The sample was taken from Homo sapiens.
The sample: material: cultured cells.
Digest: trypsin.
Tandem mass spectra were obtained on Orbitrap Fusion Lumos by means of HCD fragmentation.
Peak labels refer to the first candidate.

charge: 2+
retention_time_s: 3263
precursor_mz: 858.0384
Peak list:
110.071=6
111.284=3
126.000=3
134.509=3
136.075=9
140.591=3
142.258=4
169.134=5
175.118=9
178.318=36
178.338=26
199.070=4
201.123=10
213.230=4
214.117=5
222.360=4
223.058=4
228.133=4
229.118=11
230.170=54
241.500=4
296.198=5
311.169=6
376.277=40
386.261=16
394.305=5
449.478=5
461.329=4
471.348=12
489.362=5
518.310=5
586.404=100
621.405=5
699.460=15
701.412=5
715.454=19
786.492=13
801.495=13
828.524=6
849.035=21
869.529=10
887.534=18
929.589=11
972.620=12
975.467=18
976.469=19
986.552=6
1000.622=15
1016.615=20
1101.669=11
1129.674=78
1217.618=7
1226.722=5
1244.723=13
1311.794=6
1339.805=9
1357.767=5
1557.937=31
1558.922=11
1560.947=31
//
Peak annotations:
ion	m/z
y1 +K(+229.16)	376.277
y2 +L	489.362
y3 +P	586.404
y4 +E	715.454
y5 +I	828.524
y6 +T	929.589
y7 +S	1016.615
y9 +DL	1244.723
y10^2 +K(+229.16)	801.495
b2 +IK(+229.16)	471.348
b4 +DL	699.460
b5 +S	786.492
b6 +T	887.534
b7 +I	1000.622
b8 +E	1129.674
b9 +P	1226.722
b10 +L	1339.805
b6-H2O	869.529
a8	1101.669
precursor-H2O^2	849.035
LS internal	201.123
DL internal	229.118
cleaved tag	230.170
What it could be:
  IK(+229.16)DLSTIEPLK(+229.16) [85%]
  LK(+229.16)DISTLEPLK(+229.16) [15%]
Mods: a TMT 6/10/11-plex tag on K2 and a TMT 6/10/11-plex tag on K11
Precursor error: -1.4 ppm
Explained intensity: 60%
Bond coverage: 9 of 10
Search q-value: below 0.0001